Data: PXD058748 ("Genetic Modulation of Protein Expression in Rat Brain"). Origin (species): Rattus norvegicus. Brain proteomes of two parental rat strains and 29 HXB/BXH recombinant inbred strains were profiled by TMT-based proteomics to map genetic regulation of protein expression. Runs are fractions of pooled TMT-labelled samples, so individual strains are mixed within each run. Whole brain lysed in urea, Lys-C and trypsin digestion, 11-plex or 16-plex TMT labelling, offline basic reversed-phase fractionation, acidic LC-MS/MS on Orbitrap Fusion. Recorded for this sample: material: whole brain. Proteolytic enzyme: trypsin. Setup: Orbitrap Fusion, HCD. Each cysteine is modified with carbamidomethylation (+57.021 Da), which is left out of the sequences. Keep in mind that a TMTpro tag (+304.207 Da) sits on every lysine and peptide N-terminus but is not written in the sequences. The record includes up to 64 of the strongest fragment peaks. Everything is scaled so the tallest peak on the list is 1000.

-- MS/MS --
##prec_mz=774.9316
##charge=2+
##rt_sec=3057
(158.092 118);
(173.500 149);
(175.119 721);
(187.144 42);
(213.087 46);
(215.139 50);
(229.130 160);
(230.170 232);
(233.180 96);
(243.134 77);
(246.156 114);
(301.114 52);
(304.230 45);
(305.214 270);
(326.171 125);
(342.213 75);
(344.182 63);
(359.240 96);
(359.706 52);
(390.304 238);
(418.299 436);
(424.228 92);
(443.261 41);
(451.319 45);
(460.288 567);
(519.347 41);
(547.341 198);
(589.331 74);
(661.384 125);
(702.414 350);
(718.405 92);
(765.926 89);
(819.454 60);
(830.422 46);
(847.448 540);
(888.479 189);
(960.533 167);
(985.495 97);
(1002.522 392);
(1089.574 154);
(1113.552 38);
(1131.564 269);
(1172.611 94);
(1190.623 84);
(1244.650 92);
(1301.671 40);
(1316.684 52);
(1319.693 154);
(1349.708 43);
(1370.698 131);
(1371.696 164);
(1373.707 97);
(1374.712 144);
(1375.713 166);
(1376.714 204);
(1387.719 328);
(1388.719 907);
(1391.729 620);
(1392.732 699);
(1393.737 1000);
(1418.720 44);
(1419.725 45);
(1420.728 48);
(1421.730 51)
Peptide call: LENGEIETIAR (confident, 99%)
Modifications: only the fixed ones
Theoretical neutral mass: 1547.8480 Da
Mass error: +0.4 ppm
Order not shown by the fragments: none
Peak assignments:
m/z 175.119: y1
m/z 246.156: y2
m/z 359.240: y3
m/z 460.288: y4
m/z 589.331: y5
m/z 702.414: y6
m/z 888.479: y8
m/z 1002.522: y9
m/z 1131.564: y10
m/z 418.299: b1
m/z 547.341: b2
m/z 661.384: b3
m/z 718.405: b4
m/z 847.448: b5
m/z 960.533: b6
m/z 1089.574: b7
m/z 1190.623: b8
m/z 158.092: y1-NH3
m/z 229.130: y2-NH3
m/z 342.213: y3-NH3
m/z 443.261: y4-NH3
m/z 985.495: y9-NH3
m/z 1113.552: y10-H2O
m/z 830.422: b5-NH3
m/z 1172.611: b8-H2O
m/z 390.304: a1
m/z 519.347: a2
m/z 819.454: a5
m/z 765.926: p-H2O++
m/z 187.144: int TI-CO
m/z 215.139: int TI
m/z 243.134: int EI
m/z 301.114: int ENG
m/z 326.171: int IET-H2O
m/z 344.182: int IET
m/z 305.214: tag ion